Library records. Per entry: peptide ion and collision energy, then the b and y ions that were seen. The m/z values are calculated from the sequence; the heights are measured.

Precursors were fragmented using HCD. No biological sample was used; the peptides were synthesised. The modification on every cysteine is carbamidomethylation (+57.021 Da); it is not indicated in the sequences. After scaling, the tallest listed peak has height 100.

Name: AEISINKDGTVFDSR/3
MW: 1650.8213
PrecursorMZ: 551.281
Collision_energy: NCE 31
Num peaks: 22
175.1190 27 y(1)
201.0870 95 b(2)
262.1510 86 y(2)
262.6268 6 y(4)^2+
312.1610 3 y(5)^2+
314.1711 10 b(3)
377.1779 19 y(3)
436.2296 3 b(8)^2+
512.7565 11 y(9)^2+
524.2463 55 y(4)
569.7780 30 y(10)^2+
623.3148 24 y(5)
626.3200 26 y(11)^2+
628.3301 7 b(6)
669.8361 100 y(12)^2+
724.3624 5 y(6)
726.3781 67 y(13)^2+
781.3839 23 y(7)
790.8994 5 y(14)^2+
896.4108 29 y(8)
1024.5059 6 y(9)
1138.5487 9 y(10)

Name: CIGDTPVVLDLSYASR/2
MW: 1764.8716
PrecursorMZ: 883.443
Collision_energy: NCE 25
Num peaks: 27
175.1190 2 y(1)
262.1510 4 y(2)
274.1220 29 b(2)
331.1435 8 b(3)
333.1881 4 y(3)
446.1704 20 b(4)
496.2514 5 y(4)
547.2181 40 b(5)
583.2834 11 y(5)
610.3377 9 y(11)^2+
644.2708 1 b(6)
660.8615 3 y(12)^2+
696.3675 9 y(6)
743.3392 7 b(7)
803.4278 2 y(15)^2+
811.3945 18 y(7)
842.4077 10 b(8)
924.4785 34 y(8)
955.4918 5 b(9)
1023.5469 22 y(9)
1070.5187 3 b(10)
1122.6154 5 y(10)
1183.6028 2 b(11)
1219.6681 100 y(11)
1320.7158 18 y(12)
1435.7427 5 y(13)
1492.7642 28 y(14)

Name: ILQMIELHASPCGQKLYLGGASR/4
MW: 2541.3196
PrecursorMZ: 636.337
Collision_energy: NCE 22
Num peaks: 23
227.1754 30 b(2)
355.2340 10 b(3)
418.7349 1 y(8)^2+
447.2310 4 y(5)
469.5785 4 y(13)^3+
482.7823 1 y(9)^2+
486.2745 2 b(4)
560.3151 2 y(6)
567.9545 1 y(16)^3+
568.8102 6 b(10)^2+
605.6492 4 y(17)^3+
607.3234 1 b(16)^3+
648.6634 8 y(18)^3+
686.3581 16 y(19)^3+
703.8641 6 y(13)^2+
723.3784 3 y(7)
728.4011 1 b(6)
730.0382 48 y(20)^3+
747.3801 2 y(14)^2+
772.7244 100 y(21)^3+
782.8987 3 y(15)^2+
810.4191 22 y(22)^3+
851.4281 2 y(16)^2+

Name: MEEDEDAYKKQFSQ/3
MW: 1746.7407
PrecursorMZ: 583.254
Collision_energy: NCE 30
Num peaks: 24
147.0764 20 y(1)
261.0904 62 b(2)
381.1768 5 y(3)
383.2163 2 y(6)^2+
390.1329 5 b(3)
464.7480 2 y(7)^2+
500.2665 13 y(8)^2+
505.1599 5 b(4)
509.2354 4 y(4)
557.7800 9 y(9)^2+
622.3013 19 y(10)^2+
634.2025 1 b(5)
637.3304 17 y(5)
679.8148 29 y(11)^2+
684.2928 1 b(11)^2+
744.3361 100 y(12)^2+
765.4254 16 y(6)
801.3430 9 b(13)^2+
808.8574 100 y(13)^2+
820.2665 1 b(7)
928.4887 9 y(7)
999.5258 6 y(8)
1114.5527 4 y(9)
1358.6223 2 y(11)

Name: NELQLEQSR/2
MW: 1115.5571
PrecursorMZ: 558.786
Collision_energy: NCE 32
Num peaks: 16
175.1190 17 y(1)
244.0928 97 b(2)
262.1510 12 y(2)
316.6718 1 y(5)^2+
357.1768 44 b(3)
380.7010 2 y(6)^2+
390.2096 23 y(3)
437.2431 4 y(7)^2+
485.2354 7 b(4)
519.2521 53 y(4)
598.3195 3 b(5)
632.3362 90 y(5)
727.3621 1 b(6)
760.3948 100 y(6)
873.4789 81 y(7)
1002.5214 2 y(8)

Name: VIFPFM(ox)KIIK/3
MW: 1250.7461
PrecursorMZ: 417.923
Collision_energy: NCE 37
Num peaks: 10
147.1128 100 y(1)
213.1598 29 b(2)
260.1969 37 y(2)
360.2282 10 b(3)
373.2809 16 y(3)
398.2435 12 y(6)^2+
446.7699 30 y(7)^2+
501.3759 22 y(4)
648.4113 20 y(5)
795.4797 25 y(6)

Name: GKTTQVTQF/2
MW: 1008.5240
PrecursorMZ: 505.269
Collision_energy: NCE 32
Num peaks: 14
166.0863 100 y(1)
186.1237 33 b(2)
258.6425 4 b(5)^2+
287.1714 9 b(3)
294.1448 25 y(2)
308.1767 2 b(6)^2+
358.7005 9 b(7)^2+
388.2191 11 b(4)
395.1925 15 y(3)
494.2609 2 y(4)
516.2776 40 b(5)
615.3461 51 b(6)
716.3937 21 b(7)
844.4523 19 b(8)

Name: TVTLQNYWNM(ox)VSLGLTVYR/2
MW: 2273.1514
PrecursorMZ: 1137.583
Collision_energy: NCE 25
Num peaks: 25
175.1190 27 y(1)
302.1711 27 b(3)
338.1823 66 y(2)
415.2551 8 b(4)
437.2507 28 y(3)
538.2984 66 y(4)
651.3824 9 y(5)
708.4039 98 y(6)
820.4199 14 b(7)
821.4880 39 y(7)
908.5200 94 y(8)
930.4591 36 y(15)^2+
987.0011 14 y(16)^2+
1006.4993 9 b(8)
1007.5884 32 y(9)
1037.5249 48 y(17)^2+
1120.5422 21 b(9)
1154.6238 32 y(10)
1267.5776 12 b(10)
1268.6667 91 y(11)
1366.6460 8 b(11)
1454.7461 100 y(12)
1617.8093 41 y(13)
1731.8523 54 y(14)
1859.9109 25 y(15)

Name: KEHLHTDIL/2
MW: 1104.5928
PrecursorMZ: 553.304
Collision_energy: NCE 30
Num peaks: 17
132.1019 7 y(1)
245.1860 10 y(2)
258.1448 5 b(2)
323.1770 6 b(5)^2+
373.7008 3 b(6)^2+
395.2037 7 b(3)
431.2143 100 b(7)^2+
487.7563 50 b(8)^2+
508.2878 7 b(4)
598.3195 12 y(5)
645.3467 13 b(5)
711.4036 4 y(6)
746.3944 4 b(6)
848.4625 8 y(7)
861.4213 23 b(7)
974.5054 5 b(8)
977.5051 7 y(8)

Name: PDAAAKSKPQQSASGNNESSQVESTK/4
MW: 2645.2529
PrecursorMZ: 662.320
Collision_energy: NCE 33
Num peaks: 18
147.1128 23 y(1)
213.0870 32 b(2)
248.1605 29 y(2)
284.1241 41 b(3)
335.1925 60 y(3)
355.1612 35 b(4)
426.1983 15 b(5)
464.2351 47 y(4)
563.3035 42 y(5)
605.3148 16 b(12)^2+
640.8333 14 b(13)^2+
641.3253 28 b(7)
691.3621 28 y(6)
712.8600 17 b(15)^2+
769.8815 62 b(16)^2+
778.3941 52 y(7)
826.9030 33 b(17)^2+
865.4261 100 y(8)

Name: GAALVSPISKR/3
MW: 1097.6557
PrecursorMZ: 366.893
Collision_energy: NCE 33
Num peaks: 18
129.0659 49 b(2)
175.1190 39 y(1)
200.1030 23 b(3)
252.1686 2 y(4)^2+
300.6950 100 y(5)^2+
303.2139 5 y(2)
313.1870 2 b(4)
344.2110 46 y(6)^2+
390.2459 55 y(3)
393.7452 5 y(7)^2+
450.2873 2 y(8)^2+
485.8058 1 y(9)^2+
503.3300 36 y(4)
600.3828 86 y(5)
687.4148 80 y(6)
786.4832 29 y(7)
796.4564 1 b(9)
899.5673 1 y(8)

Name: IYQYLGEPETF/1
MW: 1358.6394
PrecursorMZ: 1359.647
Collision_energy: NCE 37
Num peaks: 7
166.0863 20 y(1)
267.1339 31 y(2)
277.1547 96 b(2)
396.1765 3 y(3)
405.2133 100 b(3)
493.2293 20 y(4)
568.2766 13 b(4)

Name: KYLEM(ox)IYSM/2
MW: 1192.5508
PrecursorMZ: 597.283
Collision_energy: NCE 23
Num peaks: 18
150.0583 43 y(1)
237.0903 97 y(2)
292.1656 2 b(2)
341.1674 3 b(5)^2+
397.7095 6 b(6)^2+
400.1537 17 y(3)
405.2496 7 b(3)
479.2411 9 b(7)^2+
513.2377 4 y(4)
522.7571 24 b(8)^2+
534.2922 6 b(4)
660.2731 4 y(5)
681.3276 16 b(5)
789.3157 3 y(6)
794.4117 66 b(6)
902.3998 2 y(7)
957.4750 100 b(7)
1044.5071 46 b(8)

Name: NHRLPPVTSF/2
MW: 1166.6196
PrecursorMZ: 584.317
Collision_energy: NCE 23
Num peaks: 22
166.0863 26 y(1)
252.1091 21 b(2)
253.1183 71 y(2)
309.6772 6 b(5)^2+
354.1660 40 y(3)
358.2036 10 b(6)^2+
407.7378 50 b(7)^2+
408.2102 18 b(3)
453.2344 4 y(4)
458.2616 100 b(8)^2+
458.7662 36 y(8)^2+
501.7776 92 b(9)^2+
521.2943 77 b(4)
527.2957 16 y(9)^2+
550.2871 16 y(5)
618.3470 19 b(5)
647.3399 75 y(6)
760.4240 20 y(7)
814.4683 94 b(7)
915.5159 51 b(8)
916.5251 41 y(8)
1002.5479 9 b(9)